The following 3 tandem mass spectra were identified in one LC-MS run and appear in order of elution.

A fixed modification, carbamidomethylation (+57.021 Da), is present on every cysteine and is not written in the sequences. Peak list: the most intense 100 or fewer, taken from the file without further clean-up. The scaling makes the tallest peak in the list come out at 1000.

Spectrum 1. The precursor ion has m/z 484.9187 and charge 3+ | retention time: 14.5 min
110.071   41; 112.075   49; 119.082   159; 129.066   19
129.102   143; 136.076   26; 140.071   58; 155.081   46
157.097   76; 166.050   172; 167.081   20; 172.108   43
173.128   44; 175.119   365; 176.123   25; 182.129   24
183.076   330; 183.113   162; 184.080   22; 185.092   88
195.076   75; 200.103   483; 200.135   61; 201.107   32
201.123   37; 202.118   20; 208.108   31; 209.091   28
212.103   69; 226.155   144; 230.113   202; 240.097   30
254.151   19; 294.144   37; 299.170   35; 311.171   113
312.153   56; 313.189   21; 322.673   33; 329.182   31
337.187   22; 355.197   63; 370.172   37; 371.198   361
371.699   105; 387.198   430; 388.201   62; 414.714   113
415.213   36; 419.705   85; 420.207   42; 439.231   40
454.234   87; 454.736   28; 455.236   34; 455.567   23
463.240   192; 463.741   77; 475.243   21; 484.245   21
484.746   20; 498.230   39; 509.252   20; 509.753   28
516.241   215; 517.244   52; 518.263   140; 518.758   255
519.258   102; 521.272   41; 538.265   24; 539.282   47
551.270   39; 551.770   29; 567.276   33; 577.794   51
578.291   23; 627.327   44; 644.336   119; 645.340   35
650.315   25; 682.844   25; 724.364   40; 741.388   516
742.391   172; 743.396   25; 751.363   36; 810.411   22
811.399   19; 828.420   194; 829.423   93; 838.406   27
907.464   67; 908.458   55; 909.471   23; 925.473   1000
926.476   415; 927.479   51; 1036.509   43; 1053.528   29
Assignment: AQVTQPSPKEPDR - confident, 99%
Calculated monoisotopic mass: 1451.7369 Da
Fragment ions:
m/z 175.12: y1
m/z 387.20: y3
m/z 516.24: y4
m/z 644.34: y5
m/z 322.67: y5^2
m/z 741.39: y6
m/z 371.20: y6^2
m/z 828.42: y7
m/z 414.71: y7^2
m/z 925.47: y8
m/z 463.24: y8^2
m/z 1053.53: y9
m/z 577.79: y10^2
m/z 627.33: y11^2
m/z 200.10: b2
m/z 299.17: b3
m/z 370.17: y3-NH3
m/z 498.23: y4-H2O
m/z 724.36: y6-NH3
m/z 810.41: y7-H2O
m/z 811.40: y7-NH3
m/z 907.46: y8-H2O
m/z 454.23: y8-H2O^2
m/z 1036.51: y9-NH3
m/z 518.26: y9-H2O^2
m/z 518.76: y9-NH3^2
m/z 682.84: y12-NH3^2
m/z 183.08: b2-NH3
m/z 172.11: a2
m/z 157.10: int(PS-CO)
m/z 167.08: int(PS-H2O)
m/z 173.13: int(VT-CO)
m/z 183.11: int(VT-H2O)
m/z 185.09: int(PS)
m/z 201.12: int(VT)
m/z 202.12: int(TQ-CO)
m/z 212.10: int(TQ-H2O)
m/z 226.16: int(PK)
m/z 230.11: int(TQ)
m/z 311.17: int(QVT-H2O)
m/z 313.19: int(SPK)
m/z 329.18: int(QVT)
m/z 337.19: int(PKE-H2O)
m/z 355.20: int(PKE)
m/z 539.28: int(PSPKE)
m/z 567.28: int(PKEPD)
m/z 176.12: y1+i
m/z 184.08: b2-NH3+i
m/z 201.11: b2+i
m/z 371.70: y6^2+i
m/z 388.20: y3+i
m/z 415.21: y7^2+i
m/z 454.74: y8-H2O^2+i
m/z 463.74: y8^2+i
m/z 517.24: y4+i
m/z 519.26: y9-NH3^2+i
m/z 578.29: y10^2+i
m/z 645.34: y5+i
m/z 742.39: y6+i
m/z 743.40: y6+2i
m/z 829.42: y7+i
m/z 926.48: y8+i
m/z 927.48: y8+2i

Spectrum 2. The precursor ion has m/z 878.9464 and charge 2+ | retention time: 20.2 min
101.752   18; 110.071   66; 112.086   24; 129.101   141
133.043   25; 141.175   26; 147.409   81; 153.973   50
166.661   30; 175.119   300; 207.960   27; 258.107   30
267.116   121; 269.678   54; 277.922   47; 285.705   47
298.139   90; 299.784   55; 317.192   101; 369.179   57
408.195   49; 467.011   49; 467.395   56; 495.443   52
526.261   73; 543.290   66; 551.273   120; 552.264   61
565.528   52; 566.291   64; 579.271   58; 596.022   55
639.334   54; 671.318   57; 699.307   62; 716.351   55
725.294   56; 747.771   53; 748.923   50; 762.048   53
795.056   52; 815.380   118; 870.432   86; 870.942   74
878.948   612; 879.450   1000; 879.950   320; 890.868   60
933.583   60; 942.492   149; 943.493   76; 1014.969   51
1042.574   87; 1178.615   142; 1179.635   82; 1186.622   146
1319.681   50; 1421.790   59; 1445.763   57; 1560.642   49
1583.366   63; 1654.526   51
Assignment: MYQRHVGTQLPEAAR - probable, 90%
Calculated monoisotopic mass: 1755.8839 Da
Fragment ions:
m/z 175.12: y1
m/z 317.19: y3
m/z 543.29: y5
m/z 942.49: y9
m/z 1178.62: y11
m/z 579.27: b4
m/z 551.27: b9^2
m/z 526.26: y5-NH3
m/z 639.33: y6-NH3
m/z 1445.76: y13-NH3
m/z 699.31: b5-NH3
m/z 267.12: a2
m/z 870.43: precursor-NH3^2
m/z 878.95: precursor^2
m/z 298.14: int(PEA)
m/z 369.18: int(PEAA)
m/z 110.07: immonium H
m/z 112.09: immonium R-NH3
m/z 870.94: precursor-NH3^2+i
m/z 879.45: precursor^2+i
m/z 879.95: precursor^2+2i
m/z 943.49: y9+i

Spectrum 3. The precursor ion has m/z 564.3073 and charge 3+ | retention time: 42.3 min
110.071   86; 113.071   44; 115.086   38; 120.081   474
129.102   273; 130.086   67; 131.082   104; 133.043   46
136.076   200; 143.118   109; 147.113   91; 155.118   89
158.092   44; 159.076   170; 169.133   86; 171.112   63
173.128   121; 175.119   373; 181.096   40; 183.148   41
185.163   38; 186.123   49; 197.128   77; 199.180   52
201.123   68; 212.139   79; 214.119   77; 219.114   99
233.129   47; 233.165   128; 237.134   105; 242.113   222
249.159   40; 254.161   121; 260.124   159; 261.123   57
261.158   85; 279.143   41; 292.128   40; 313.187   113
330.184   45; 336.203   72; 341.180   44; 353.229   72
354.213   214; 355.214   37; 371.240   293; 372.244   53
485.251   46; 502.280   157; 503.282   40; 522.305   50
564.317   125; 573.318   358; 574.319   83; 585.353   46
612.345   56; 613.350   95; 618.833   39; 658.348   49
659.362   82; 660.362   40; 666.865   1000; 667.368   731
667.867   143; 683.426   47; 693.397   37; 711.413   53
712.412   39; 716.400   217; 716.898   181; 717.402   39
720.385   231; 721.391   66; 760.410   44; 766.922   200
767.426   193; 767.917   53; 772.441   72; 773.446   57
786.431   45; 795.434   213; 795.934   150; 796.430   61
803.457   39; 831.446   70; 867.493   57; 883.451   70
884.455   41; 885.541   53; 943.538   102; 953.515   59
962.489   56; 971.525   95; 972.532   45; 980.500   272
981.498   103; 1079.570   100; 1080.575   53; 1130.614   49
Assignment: TGTVPRVPYFAMPVR - confident, 99%
Calculated monoisotopic mass: 1689.9025 Da
Fragment ions:
m/z 175.12: y1
m/z 371.24: y3
m/z 186.12: y3^2
m/z 502.28: y4
m/z 573.32: y5
m/z 720.39: y6
m/z 883.45: y7
m/z 980.50: y8
m/z 1079.57: y9
m/z 666.87: y11^2
m/z 716.40: y12^2
m/z 766.92: y13^2
m/z 795.43: y14^2
m/z 159.08: b2
m/z 260.12: b3
m/z 612.35: b6
m/z 711.41: b7
m/z 971.53: b9
m/z 158.09: y1-NH3
m/z 353.23: y3-H2O
m/z 354.21: y3-NH3
m/z 485.25: y4-NH3
m/z 658.35: y11-NH3^2
m/z 786.43: y14-H2O^2
m/z 242.11: b3-H2O
m/z 341.18: b4-H2O
m/z 693.40: b7-H2O
m/z 953.52: b9-H2O
m/z 131.08: a2
m/z 943.54: a9
m/z 169.13: int(VP-CO)
m/z 173.13: int(TV-CO)
m/z 197.13: int(VP)
m/z 201.12: int(TV)
m/z 219.11: int(FA)
m/z 233.13: int(PY-CO)
m/z 254.16: int(PR)
m/z 261.12: int(PY)
m/z 760.41: int(PRVPYF)
m/z 120.08: immonium F
m/z 136.08: immonium Y
m/z 355.21: y3-NH3+i
m/z 372.24: y3+i
m/z 503.28: y4+i
m/z 574.32: y5+i
m/z 667.37: y11^2+i
m/z 667.87: y11^2+2i
m/z 712.41: b7+i
m/z 716.90: y12^2+i
m/z 717.40: y12^2+2i
m/z 721.39: y6+i
m/z 767.43: y13^2+i
m/z 795.93: y14^2+i
m/z 796.43: y14^2+2i
m/z 884.46: y7+i
m/z 972.53: b9+i
m/z 981.50: y8+i
m/z 1080.58: y9+i

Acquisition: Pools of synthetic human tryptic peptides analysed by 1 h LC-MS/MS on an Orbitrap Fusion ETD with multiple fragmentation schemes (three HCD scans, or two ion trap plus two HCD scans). Sample details: run type: standard. MS2 fragmentation method: HCD. Origin: chemical peptide synthesis.